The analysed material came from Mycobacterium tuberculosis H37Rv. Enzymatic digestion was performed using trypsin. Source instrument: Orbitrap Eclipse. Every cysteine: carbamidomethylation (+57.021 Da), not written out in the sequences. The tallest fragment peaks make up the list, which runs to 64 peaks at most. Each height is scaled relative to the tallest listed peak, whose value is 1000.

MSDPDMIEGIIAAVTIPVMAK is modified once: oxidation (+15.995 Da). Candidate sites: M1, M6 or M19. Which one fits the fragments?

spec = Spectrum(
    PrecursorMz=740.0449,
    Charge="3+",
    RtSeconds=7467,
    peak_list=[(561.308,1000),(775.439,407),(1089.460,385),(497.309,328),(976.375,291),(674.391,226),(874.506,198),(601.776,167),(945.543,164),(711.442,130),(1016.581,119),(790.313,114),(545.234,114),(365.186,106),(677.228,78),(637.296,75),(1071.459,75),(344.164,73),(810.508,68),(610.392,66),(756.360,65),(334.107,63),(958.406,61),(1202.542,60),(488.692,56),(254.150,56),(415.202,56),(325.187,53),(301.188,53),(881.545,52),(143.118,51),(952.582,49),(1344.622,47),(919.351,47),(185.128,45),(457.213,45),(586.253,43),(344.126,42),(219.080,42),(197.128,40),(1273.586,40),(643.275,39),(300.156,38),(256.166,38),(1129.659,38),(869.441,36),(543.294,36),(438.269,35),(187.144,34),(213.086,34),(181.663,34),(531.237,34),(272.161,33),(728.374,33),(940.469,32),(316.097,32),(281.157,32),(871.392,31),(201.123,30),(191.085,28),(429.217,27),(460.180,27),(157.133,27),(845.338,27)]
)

Position of the modification: M19. Written out: MSDPDMIEGIIAAVTIPVM[Oxidation]AK. Localization to M19 is in line with y5 at 561.308, y7 at 775.439 and b10 at 1089.460; localization to M6 is not. Judged by y5 at 561.308, y7 at 775.439 and b10 at 1089.460, the fit is to M19 and not to M1.

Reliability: very high
Peak assignments:
561.308	y5
775.439	y7
1089.460	b10
497.309	y5-CH4SO
976.375	b9
674.391	y6
874.506	y8
945.543	y9
711.442	y7-CH4SO
1016.581	y10
790.313	b7
365.186	y3
677.228	b6
344.164	internal PVM[Oxidation]
810.508	y8-CH4SO
610.392	y6-CH4SO
334.107	b3
1202.542	b11
254.150	internal AVT-H2O
415.202	internal PVM[Oxidation]A
301.188	y3-CH4SO
881.545	y9-CH4SO
952.582	y10-CH4SO
1344.622	b13
919.351	b8
185.128	internal IA
457.213	internal PDMI
586.253	internal PDMIE
344.126	internal PDM
219.080	b2
197.128	internal PV
1273.586	b12
643.275	internal PDMIEG
300.156	internal IEG
256.166	internal IAA
1129.659	y11
213.086	internal DP
272.161	internal AVT
316.097	b3-H2O
281.157	y5(2+)
201.123	y2-NH3
191.085	a2
157.133	internal IA-CO